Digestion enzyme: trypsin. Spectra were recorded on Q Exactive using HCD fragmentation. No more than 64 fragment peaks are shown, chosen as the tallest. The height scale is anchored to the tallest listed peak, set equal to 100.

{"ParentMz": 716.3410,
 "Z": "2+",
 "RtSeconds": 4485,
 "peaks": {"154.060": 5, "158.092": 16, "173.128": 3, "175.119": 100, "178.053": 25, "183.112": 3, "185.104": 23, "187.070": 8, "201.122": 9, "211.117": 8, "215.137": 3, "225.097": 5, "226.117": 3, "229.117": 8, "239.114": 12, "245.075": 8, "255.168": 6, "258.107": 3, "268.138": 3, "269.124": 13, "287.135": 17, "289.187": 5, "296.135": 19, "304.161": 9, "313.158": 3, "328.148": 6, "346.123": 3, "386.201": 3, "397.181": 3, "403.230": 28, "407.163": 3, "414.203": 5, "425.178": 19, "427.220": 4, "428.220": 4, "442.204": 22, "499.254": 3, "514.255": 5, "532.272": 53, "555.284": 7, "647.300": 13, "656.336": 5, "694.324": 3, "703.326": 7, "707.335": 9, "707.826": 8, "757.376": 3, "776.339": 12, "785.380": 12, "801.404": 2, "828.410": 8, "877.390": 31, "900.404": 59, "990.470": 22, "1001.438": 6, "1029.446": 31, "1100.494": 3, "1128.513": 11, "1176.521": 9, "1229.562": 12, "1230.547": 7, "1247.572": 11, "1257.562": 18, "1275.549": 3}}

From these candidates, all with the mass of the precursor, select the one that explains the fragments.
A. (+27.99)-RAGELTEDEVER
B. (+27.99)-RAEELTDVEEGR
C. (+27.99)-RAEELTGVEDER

Chosen: A ((+27.99)-RAGELTEDEVER).

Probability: 85%
Ions assigned:
175.119 y1+
900.404 b8+
532.272 y4+
1029.446 b9+
877.390 y7+
403.230 y3+
185.104 b1+
442.204 b4+
990.470 y8+
296.135 b3-NH3+
425.178 b4-NH3+
1257.562 b11+
287.135 y2-NH3+
158.092 y1-NH3+
647.300 y5+
776.339 y6+
239.114 b2-NH3+
1229.562 y11-H2O+
785.380 b7+
1247.572 y11+
1128.513 b10+
707.335 precursor-H2O++
304.161 y2+
201.122 int(EV-CO)
229.117 int(EV)
245.075 int(ED)
707.826 precursor-NH3++
187.070 int(GE)
1230.547 y11-NH3+
555.284 b5+
514.255 y4-H2O+
656.336 b6+
386.201 y3-NH3+
215.137 int(LT)
346.123 int(TED)
258.107 int(AGE)
313.158 b3+